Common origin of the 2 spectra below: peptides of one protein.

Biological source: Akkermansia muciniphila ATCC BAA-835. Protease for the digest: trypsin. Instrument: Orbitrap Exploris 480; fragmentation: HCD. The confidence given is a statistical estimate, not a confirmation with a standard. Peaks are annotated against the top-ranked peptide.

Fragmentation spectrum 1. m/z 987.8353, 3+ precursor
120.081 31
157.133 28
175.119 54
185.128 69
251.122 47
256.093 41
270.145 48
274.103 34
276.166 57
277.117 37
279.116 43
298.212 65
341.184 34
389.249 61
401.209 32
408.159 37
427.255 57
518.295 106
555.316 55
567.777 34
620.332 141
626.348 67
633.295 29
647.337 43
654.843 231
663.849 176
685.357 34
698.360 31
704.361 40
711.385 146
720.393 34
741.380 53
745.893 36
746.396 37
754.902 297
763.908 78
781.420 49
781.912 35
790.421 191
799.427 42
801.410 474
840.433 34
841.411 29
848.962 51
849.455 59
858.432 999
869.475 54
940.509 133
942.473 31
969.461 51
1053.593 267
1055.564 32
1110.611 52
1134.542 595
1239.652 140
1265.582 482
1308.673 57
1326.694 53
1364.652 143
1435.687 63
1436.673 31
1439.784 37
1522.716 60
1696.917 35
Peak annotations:
  175.119 y1 +R
  276.166 y2 +T
  389.249 y3 +L
  518.295 y4 +E
  647.337 y5 +E
  704.361 y6 +G
  801.410 y7 +P
  401.209 y7^2
  858.432 y8 +G
  1134.542 y10 +FE
  567.777 y10^2
  1265.582 y11 +M
  633.295 y11^2
  1364.652 y12 +V
  1435.687 y13 +A
  1522.716 y14 +S
  185.128 b2 +AL
  298.212 b3 +I
  427.255 b4 +E
  555.316 b5 +Q
  626.348 b6 +A
  741.380 b7 +D
  869.475 b8 +K
  940.509 b9 +A
  1053.593 b10 +L
  1110.611 b11 +G
  1239.652 b12 +E
  620.332 b12^2
  1326.694 b13 +S
  663.849 b13^2
  1439.784 b14 +L
  720.393 b14^2
  763.908 b15^2 +S
  799.427 b16^2 +A
  1696.917 b17 +V
  848.962 b17^2
  841.411 y8-NH3
  969.461 y9-H2O
  1308.673 b13-H2O
  654.843 b13-H2O^2
  711.385 b14-H2O^2
  754.902 b15-H2O^2
  790.421 b16-H2O^2
  157.133 a2
  251.122 int. MF-CO
  256.093 int. GES-H2O
  274.103 int. GES
  277.117 int. FE
  279.116 int. MF
  408.159 int. MFE
  120.081 imm(F)
Interpretation: ALIEQADKALGESLSAVMFEGPGEELTR - 0.99

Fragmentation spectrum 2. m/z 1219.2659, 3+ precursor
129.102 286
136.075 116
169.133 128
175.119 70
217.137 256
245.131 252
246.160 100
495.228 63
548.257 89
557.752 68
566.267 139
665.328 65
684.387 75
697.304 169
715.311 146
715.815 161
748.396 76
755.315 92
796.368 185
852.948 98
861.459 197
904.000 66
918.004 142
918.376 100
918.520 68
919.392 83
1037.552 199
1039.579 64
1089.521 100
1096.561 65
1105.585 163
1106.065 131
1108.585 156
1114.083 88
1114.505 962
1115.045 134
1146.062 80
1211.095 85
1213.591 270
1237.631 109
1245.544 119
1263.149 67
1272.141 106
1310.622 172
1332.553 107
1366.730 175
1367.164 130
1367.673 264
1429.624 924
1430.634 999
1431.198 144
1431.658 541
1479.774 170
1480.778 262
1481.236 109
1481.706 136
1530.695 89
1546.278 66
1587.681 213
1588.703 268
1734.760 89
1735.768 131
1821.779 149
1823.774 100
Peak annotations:
  175.119 y1 +R
  246.160 y2 +A
  755.315 y6
  918.376 y7 +Y
  1114.505 y9 +PV
  557.752 y9^2
  1245.544 y10 +M
  1332.553 y11 +S
  1429.624 y12 +P
  715.311 y12^2
  1530.695 y13 +T
  1587.681 y14 +G
  1734.760 y15 +F
  1821.779 y16 +S
  245.131 b2 +LM
  495.228 b4 +YS
  566.267 b5 +A
  697.304 b6 +M
  796.368 b7 +V
  1037.552 b9 +KL
  1108.585 b10 +A
  1237.631 b11 +E
  1479.774 b13 +EL
  861.459 b15^2 +KN
  918.004 b16^2 +I
  1114.083 b20^2
  548.257 b5-H2O
  852.948 b15-NH3^2
  1105.585 b20-NH3^2
  1263.149 b23-NH3^2
  217.137 a2
  1213.591 prec-NH3^3
  136.075 imm(Y)
  715.815 y12^2 iso1
  1430.634 y12 iso1
  1480.778 b13 iso1
  1735.768 y15 iso1
Interpretation: LMYSAMVKLAEELKNISFGTPSMPVYCNYEAR - 0.99

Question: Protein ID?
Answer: Malonyl CoA-acyl carrier protein transacylase (Amuc_1507, B2UL55).

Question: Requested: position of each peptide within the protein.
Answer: ALIEQADKALGESLSAVMFEGPGEELTR (30-57), LMYSAMVKLAEELKNISFGTPSMPVYCNYEAR (200-231).

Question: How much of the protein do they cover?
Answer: 19%, that is 60 of 308 residues.